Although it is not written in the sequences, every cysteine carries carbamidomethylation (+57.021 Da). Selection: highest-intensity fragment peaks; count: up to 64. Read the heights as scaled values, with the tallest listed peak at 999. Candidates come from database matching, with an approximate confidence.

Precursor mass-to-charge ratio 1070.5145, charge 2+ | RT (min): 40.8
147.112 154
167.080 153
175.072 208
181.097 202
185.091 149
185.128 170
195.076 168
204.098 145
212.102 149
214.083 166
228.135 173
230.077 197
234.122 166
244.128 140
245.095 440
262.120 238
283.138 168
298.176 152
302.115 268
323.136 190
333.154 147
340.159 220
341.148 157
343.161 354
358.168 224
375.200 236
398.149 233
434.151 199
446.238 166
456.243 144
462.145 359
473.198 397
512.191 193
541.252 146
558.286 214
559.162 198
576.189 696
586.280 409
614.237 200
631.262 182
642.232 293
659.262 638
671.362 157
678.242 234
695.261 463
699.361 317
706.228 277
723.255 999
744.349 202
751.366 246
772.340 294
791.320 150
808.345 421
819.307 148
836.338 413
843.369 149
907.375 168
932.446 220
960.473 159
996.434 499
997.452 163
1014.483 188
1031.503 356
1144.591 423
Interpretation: DKNDILNFAIPM(ox)GCNFIAA
Estimated confidence: highly likely
Other candidates: nothing close
PTMs: oxidation on M12
Formula: C94H146N24O29S2
Measured neutral mass: 2139.014 Da
Labelled peaks: b2 = 244.128, PM(ox)G internal = 302.115, NFA internal = 333.154, b3-H2O = 340.159, b3-NH3 = 341.148, NDI internal = 343.161, b3 = 358.168, LNF internal = 375.200, LNFA internal = 446.238, NDIL internal = 456.243, PM(ox)GC internal = 462.145, b4 = 473.198, a5 = 558.286, PM(ox)GCN internal = 576.189, b5 = 586.280, b6 = 699.361, PM(ox)GCNF internal = 723.255, b8 = 960.473, y9 = 996.434, b9-NH3 = 1014.483, b9 = 1031.503, b10 = 1144.591

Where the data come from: Sample source (organism): Plasmodium falciparum 3D7. Conditions of this sample: genotype: episomal PfRbx1-myc expression; treatment: Myc-Trap immunoprecipitation; extract: anti-Myc immunoprecipitate eluate. The protease here was trypsin. The instrument in this experiment was Q Exactive HF; ions were fragmented by HCD.